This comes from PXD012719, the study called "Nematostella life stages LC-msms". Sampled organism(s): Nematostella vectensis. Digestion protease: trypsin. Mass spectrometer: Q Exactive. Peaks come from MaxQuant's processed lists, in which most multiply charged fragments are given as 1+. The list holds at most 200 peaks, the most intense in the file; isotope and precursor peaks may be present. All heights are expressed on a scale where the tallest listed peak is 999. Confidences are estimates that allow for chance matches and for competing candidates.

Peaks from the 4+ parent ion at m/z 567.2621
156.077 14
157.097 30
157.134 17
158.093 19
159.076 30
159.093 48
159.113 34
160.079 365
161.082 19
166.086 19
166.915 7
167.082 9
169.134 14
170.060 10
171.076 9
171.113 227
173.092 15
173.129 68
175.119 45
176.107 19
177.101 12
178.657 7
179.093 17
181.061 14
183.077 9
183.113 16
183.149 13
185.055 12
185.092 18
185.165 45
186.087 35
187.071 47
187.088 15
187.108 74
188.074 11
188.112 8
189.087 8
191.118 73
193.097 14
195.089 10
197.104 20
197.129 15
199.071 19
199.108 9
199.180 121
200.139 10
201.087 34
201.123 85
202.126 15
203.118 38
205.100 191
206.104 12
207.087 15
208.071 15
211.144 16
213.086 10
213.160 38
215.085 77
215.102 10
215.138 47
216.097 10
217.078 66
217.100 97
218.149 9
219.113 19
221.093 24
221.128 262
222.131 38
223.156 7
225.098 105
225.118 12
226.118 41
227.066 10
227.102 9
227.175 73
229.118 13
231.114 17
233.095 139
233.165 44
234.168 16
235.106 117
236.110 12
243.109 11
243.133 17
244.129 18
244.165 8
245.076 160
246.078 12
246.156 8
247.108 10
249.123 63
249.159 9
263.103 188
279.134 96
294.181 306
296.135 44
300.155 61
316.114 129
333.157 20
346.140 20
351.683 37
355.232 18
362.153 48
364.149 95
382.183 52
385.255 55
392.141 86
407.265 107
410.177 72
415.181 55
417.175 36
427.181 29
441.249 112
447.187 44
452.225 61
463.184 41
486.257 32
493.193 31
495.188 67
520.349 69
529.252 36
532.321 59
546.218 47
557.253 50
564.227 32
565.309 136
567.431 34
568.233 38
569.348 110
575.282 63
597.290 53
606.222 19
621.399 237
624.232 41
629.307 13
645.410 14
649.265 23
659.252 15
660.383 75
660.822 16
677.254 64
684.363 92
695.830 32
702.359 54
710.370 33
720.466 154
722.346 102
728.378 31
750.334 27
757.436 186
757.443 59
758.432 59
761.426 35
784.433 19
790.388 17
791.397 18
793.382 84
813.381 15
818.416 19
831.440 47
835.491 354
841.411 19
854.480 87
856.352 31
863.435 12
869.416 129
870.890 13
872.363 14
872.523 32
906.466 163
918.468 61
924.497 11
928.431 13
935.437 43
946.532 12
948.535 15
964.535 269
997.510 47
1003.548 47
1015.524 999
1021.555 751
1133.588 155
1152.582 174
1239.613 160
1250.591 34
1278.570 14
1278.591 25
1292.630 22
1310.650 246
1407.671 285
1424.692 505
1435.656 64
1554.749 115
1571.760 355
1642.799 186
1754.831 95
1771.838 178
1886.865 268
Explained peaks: 294.181: y2 +FK | 441.249: y3 +F | 221.128: y3 2+ | 569.348: y4 +K | 831.440: y6 +FD | 918.468: y7 +S | 1015.524: y8 +P | 1152.582: y9 +H | 1239.613: y10 +S | 1310.650: y11 +A | 1424.692: y12 +N | 1571.760: y13 +F | 1642.799: y14 +A | 1771.838: y15 +E | 1886.865: y16 +D | 233.095: b2 +MT | 495.188: b4 +FD | 624.232: b5 +E | 997.510: y8-H2O | 1292.630: y11-H2O | 1407.671: y12-NH3 | 1554.749: y13-NH3 | 215.085: b2-H2O | 362.153: b3-H2O | 606.222: b5-H2O | 677.254: b6-H2O | 205.100: a2 | 157.097: int(PS-CO) | 158.093: int(NA-CO) | 159.076: int(AS) | 167.082: int(PS-H2O) | 173.092: int(EA-CO) | 183.077: int(EA-H2O) | 185.092: int(PS) | 186.087: int(NA) | 191.118: int(AF-CO) | 197.104: int(SH-CO) | 201.087: int(EA) | 207.087: int(SH-H2O) | 219.113: int(AF) | 225.098: int(SH) | 227.066: int(DE-H2O) | 231.114: int(TF-H2O) | 235.106: int(SF) | 244.129: int(DK) | 245.076: int(DE) | 249.123: int(TF) | 263.103: int(FD) | 296.135: int(ASH) | 316.114: int(DEA) | 333.157: int(AFN) | 346.140: int(TFD-H2O) | 364.149: int(TFD) | 392.141: int(FDE) | 410.177: int(NASH) | 447.187: int(PSFD) | 463.184: int(FDEA) | 493.193: int(TFDE) | 575.282: int(PSFDK) | 722.346: int(PSFDKF) | 206.104: a2 M+1 | 236.110: int(SF) M+1 | 246.078: int(DE) M+1
Likeliest peptide: MTFDEAFNASHPSFDKFFK
Match probability: 99%
Mods: none; Elemental formula: C106H144N24O30S; Intensity explained: 49%; Bond coverage: 15 of 18; Measured neutral mass: 2265.019 Da